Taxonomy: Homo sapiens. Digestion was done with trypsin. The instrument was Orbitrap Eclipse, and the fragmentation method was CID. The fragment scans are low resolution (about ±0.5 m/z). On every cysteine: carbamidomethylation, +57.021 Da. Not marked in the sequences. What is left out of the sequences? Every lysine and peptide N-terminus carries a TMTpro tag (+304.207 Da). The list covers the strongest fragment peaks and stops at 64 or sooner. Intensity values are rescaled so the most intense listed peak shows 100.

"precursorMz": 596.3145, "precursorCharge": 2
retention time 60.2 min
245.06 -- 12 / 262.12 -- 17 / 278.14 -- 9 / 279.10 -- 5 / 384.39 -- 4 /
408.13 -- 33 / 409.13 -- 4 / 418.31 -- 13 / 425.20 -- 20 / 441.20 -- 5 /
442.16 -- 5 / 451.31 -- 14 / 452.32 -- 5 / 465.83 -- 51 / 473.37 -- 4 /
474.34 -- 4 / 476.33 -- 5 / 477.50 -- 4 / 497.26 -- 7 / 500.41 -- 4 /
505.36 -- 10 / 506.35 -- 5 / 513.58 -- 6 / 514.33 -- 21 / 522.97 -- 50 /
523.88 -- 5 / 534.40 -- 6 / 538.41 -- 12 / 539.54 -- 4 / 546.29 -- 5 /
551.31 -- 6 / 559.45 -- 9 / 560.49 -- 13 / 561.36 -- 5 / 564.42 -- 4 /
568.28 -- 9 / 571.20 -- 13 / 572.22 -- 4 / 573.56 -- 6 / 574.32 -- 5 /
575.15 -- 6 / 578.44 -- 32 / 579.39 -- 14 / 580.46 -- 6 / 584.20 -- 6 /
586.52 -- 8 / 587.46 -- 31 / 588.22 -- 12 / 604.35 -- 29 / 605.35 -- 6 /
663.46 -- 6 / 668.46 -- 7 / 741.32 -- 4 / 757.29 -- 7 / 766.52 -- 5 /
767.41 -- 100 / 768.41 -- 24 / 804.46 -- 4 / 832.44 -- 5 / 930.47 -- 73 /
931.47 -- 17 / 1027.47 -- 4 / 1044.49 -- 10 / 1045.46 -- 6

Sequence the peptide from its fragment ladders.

The neutral mass is 1190.614 Da for the 2+ precursor at m/z 596.3145.

y series, read from the C-terminus, starting from water plus a proton (19.018):
y2 262.12: +243.10 = a gap that may be D + Q, or E + N, or G + W, or R + S (this step gives no order)
y3 425.20: +163.08 = Y
y4 588.22: +163.02 = Y
Taking the last y ion from MH+ leaves 603.40 = a gap that may be L/I + W, after taking off the terminal +304.21 (this step gives no order)

Stepping through the b ions from the N-terminus, beginning from a proton (1.007):
b1 418.31: +417.30 = L/I with the terminal +304.21
b2 505.36: +87.05 = S
b3 604.35: +98.99 = V
b4 767.41: +163.06 = Y
b5 930.47: +163.06 = Y
b6 1044.49: +114.02 = N
Subtract the last b ion from the whole peptide (MH+, less water): 129.12 = E

The spectrum is assigned to ISVYYNE, calculated mass 1190.614 Da. These steps cannot tell L from I.

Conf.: very high
Assignments: 245.06 = y2-NH3, 262.12 = y2, 408.13 = y3-NH3, 409.13 = y3-NH3 13C, 418.31 = b1, 425.20 = y3, 505.36 = b2, 571.20 = y4-NH3, 572.22 = y4-NH3 13C, 587.46 = parent-H2O 2+, 588.22 = y4, 604.35 = b3, 605.35 = b3 13C, 757.29 = y6-NH3, 767.41 = b4, 768.41 = b4 13C, 930.47 = b5, 931.47 = b5 13C, 1027.47 = b6-NH3, 1044.49 = b6, 1045.46 = b6 13C